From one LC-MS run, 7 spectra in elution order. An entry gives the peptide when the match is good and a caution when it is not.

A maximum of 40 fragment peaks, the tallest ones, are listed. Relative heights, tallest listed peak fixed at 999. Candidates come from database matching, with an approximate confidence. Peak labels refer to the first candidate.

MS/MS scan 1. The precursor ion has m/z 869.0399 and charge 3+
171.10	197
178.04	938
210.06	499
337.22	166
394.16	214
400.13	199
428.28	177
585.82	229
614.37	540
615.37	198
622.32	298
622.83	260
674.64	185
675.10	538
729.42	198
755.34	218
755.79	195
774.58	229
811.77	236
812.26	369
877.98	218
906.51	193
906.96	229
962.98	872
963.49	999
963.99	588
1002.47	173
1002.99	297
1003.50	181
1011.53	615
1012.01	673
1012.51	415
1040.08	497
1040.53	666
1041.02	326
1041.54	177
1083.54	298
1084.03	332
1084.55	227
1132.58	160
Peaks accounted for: 428.28 (y4) | 614.37 (y6) | 729.42 (y7) | 622.32 (y12 2+) | 877.98 (y17 2+) | 585.82 (y17 3+) | 906.51 (y18 2+) | 962.98 (y19 2+) | 1011.53 (y20 2+) | 675.10 (y20 3+) | 1040.08 (y21 2+) | 1083.54 (y22 2+) | 755.34 (y23 3+) | 811.77 (y25 3+) | 1002.47 (y20-H2O 2+) | 615.37 (y6 13C)
Best candidate: GDP[Oxidation]GPSGPP[Oxidation]GPP[Oxidation]GEDGERGDDGEVGPR (outside chance)

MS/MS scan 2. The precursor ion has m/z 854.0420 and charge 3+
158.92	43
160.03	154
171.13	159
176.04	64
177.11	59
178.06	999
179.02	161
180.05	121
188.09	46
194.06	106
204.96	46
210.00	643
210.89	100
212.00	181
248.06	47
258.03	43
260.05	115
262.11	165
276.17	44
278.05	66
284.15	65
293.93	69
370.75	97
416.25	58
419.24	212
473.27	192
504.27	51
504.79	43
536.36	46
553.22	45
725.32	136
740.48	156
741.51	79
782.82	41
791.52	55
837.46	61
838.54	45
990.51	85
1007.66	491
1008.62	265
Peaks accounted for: 473.27 (y4) | 293.93 (y5 2+) | 740.48 (y7) | 370.75 (y7 2+) | 837.46 (y8) | 419.24 (y8 2+) | 1007.66 (y10) | 504.27 (y10 2+) | 553.22 (b5) | 725.32 (b7) | 990.51 (y10-NH3) | 741.51 (y7 13C) | 1008.62 (y10 13C)
Best candidate: GDNHEGDP[Oxidation]GC[Carbamidomethyl]AGSP[Oxidation]GLP[Oxidation]GPPGLP[Oxidation]GQR (outside chance)

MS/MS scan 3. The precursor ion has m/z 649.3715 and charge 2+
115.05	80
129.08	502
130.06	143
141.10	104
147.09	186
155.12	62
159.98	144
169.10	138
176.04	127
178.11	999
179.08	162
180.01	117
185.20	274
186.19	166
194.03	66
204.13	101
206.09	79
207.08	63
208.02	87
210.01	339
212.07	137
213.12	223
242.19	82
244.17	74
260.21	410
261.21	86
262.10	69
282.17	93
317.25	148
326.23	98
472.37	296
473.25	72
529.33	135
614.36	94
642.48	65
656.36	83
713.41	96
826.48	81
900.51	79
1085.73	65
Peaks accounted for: 147.09 (y1) | 260.21 (y2) | 472.37 (y4) | 656.36 (y6) | 900.51 (y8) | 1085.73 (y9) | 213.12 (b2) | 642.48 (b5) | 713.41 (b6) | 826.48 (b7) | 129.08 (y1-H2O) | 242.19 (y2-H2O) | 185.20 (a2) | 614.36 (a5) | 473.25 (y4 13C)
Best candidate: VLK[Carbamidomethyl]EDALPDLK (uncertain); VLKE[Carbamidomethyl]DALPDLK (outside chance); VLKED[Carbamidomethyl]ALPDLK (outside chance)
Positional isomers that this scan does not fully resolve.

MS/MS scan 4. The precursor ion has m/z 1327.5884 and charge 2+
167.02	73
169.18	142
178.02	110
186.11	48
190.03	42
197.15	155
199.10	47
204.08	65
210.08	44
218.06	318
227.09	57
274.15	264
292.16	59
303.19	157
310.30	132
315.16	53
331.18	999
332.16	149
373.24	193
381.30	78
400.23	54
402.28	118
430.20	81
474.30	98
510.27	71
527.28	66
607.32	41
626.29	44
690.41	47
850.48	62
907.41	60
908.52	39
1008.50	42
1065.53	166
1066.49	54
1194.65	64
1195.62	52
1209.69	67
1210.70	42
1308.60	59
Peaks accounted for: 373.24 (y3) | 474.30 (y4) | 690.41 (y6) | 850.48 (y7) | 907.41 (y8) | 1008.50 (y9) | 1065.53 (y10) | 1194.65 (y11) | 1308.60 (y12) | 218.06 (b2) | 331.18 (b3) | 430.20 (b4) | 527.28 (b5) | 626.29 (b6) | 1209.69 (y22-H2O 2+) | 510.27 (b5-NH3) | 190.03 (a2) | 303.19 (a3) | 402.28 (a4) | 908.52 (y8 13C) | 1066.49 (y10 13C) | 1195.62 (y11 13C)
Best candidate: C[Carbamidomethyl]GLVPVLAENYENEGTGC[Carbamidomethyl]TDTPEK with an M+1 precursor (uncertain); C[Carbamidomethyl]GLVPVLAEN[Deamidated]YENEGTGC[Carbamidomethyl]TDTPEK (outside chance); C[Carbamidomethyl]GLVPVLAENYEN[Deamidated]EGTGC[Carbamidomethyl]TDTPEK (outside chance)

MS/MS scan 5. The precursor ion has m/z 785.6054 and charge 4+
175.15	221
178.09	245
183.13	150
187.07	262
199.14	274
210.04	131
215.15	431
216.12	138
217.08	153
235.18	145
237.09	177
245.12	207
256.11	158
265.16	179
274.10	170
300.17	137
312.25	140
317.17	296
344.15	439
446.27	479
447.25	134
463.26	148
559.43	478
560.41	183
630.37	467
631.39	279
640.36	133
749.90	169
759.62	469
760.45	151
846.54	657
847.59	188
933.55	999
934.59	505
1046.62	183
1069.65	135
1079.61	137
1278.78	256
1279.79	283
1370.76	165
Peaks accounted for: 175.15 (y1) | 317.17 (y3) | 446.27 (y4) | 559.43 (y5) | 630.37 (y6) | 759.62 (y7) | 846.54 (y8) | 933.55 (y9) | 1046.62 (y10) | 215.15 (b2) | 344.15 (b3) | 300.17 (y3-NH3) | 187.07 (a2) | 463.26 (a4) | 447.25 (y4 13C) | 560.41 (y5 13C) | 760.45 (y7 13C) | 847.59 (y8 13C) | 934.59 (y9 13C)
Best candidate: VDEFPLC[Carbamidomethyl]GH[Carbamidomethyl]MVSDEYEQLSSEALEAAR (outside chance); VDEFPLC[Carbamidomethyl]GHM[Carbamidomethyl]VSDEYEQLSSEALEAAR (outside chance)
Positional isomers that this scan does not fully resolve.

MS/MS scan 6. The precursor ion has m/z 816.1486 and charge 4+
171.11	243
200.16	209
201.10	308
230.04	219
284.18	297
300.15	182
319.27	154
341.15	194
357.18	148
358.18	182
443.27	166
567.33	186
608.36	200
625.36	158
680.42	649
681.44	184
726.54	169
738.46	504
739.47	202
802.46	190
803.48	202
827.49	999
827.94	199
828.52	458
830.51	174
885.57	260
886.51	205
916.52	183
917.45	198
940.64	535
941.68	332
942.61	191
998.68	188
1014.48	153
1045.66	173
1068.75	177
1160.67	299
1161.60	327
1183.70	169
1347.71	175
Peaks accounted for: -
Best candidate: no peptide assigned

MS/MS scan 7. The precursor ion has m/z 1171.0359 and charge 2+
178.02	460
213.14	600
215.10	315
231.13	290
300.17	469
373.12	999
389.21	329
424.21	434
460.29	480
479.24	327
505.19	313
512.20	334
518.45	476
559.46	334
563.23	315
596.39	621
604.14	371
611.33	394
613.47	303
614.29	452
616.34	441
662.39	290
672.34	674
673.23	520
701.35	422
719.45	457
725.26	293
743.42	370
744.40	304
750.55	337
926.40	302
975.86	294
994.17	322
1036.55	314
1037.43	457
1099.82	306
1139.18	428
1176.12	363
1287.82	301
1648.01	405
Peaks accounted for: 213.14 (y2) | 373.12 (y3) | 559.46 (y4) | 672.34 (y5) | 743.42 (y6) | 1037.43 (y8) | 215.10 (b2) | 662.39 (b7) | 719.45 (b8) | 725.26 (y6-H2O) | 701.35 (b8-H2O)
Best candidate: ITDTGSSGLMLVEFFAP[Oxidation]WC[Carbamidomethyl]GH (favoured)

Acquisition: For digestion, trypsin was used. The method of fragmentation was HCD. Fragment masses are of low resolution, good to about 0.5 m/z.